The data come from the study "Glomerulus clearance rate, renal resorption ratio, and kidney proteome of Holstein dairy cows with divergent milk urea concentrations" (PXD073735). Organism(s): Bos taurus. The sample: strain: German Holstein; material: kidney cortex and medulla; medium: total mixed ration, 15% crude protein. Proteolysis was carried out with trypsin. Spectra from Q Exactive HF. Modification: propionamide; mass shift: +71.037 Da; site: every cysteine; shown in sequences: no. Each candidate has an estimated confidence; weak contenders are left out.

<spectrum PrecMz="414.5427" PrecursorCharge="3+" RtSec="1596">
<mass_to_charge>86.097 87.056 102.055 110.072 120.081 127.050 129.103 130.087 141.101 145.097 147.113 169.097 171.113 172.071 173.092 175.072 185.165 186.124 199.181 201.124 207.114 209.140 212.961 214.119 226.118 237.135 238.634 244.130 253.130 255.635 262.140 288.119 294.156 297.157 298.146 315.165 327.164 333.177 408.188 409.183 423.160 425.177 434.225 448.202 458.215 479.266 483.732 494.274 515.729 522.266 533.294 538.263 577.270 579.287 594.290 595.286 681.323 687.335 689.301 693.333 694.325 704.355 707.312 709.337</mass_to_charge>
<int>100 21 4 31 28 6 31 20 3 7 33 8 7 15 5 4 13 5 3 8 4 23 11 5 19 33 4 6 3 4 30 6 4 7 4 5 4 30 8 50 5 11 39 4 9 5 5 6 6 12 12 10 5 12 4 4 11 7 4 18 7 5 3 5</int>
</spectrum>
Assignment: unknown
Neutral mass: 1240.606 Da